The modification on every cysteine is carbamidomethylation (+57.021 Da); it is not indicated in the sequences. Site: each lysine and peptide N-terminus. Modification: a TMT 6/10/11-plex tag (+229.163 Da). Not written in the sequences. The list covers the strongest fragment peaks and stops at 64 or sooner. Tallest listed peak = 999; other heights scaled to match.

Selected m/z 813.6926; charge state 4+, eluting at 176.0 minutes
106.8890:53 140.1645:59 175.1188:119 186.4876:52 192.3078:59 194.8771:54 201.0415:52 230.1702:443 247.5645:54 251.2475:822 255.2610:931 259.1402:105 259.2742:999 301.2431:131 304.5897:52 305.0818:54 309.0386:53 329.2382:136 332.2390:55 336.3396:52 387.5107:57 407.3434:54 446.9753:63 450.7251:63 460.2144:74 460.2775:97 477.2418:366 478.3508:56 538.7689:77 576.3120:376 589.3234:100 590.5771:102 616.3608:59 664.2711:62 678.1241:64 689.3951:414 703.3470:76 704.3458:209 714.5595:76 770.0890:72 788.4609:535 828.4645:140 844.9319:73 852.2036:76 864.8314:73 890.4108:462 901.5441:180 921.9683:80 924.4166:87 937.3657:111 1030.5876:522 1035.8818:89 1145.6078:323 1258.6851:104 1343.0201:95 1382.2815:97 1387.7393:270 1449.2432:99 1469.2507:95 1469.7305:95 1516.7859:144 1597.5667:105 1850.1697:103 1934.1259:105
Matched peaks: y8 = 788.4609 | y10 = 1030.5876 | b6 = 890.4108 | whole tag = 230.1702 | y7 = 689.3951 | y6 = 576.3120 | y5 = 477.2418 | y11 = 1145.6078 | y13 = 1387.7393 | b4 = 704.3458 | y9 = 901.5441 | y14 = 1516.7859 | b1 = 329.2382 | a1 = 301.2431 | y1 = 175.1188 | y2-NH3 = 259.1402 | y12 = 1258.6851 | b3 = 589.3234 | b2 = 460.2775 | y5-NH3 = 460.2144
Call: VMEDADMKKEEIDEIVLVGGSTR
Confidence: firm, 99%
PTMs: only the fixed ones | Calculated monoisotopic mass: 3250.7398 Da | Mass error: +0.5 ppm | Matched intensity: 47% | Backbone bonds with an ion: 16 of 22 | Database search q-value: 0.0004 | Order taken from the database: A5-D6, M7-K9, G19-T22

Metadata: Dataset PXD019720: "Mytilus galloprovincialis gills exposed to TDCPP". This sample is of Mytilus galloprovincialis origin. Recorded for this sample: run type: fraction series; material: gills; mixed conditions: control, solvent control (acetone) and TDCPP 10 µg/L at 7 and 28 days; extract: high pH reversed-phase peptide fraction; fraction: fraction 5. Digestion of the proteins employed trypsin. Run on LTQ Orbitrap Elite.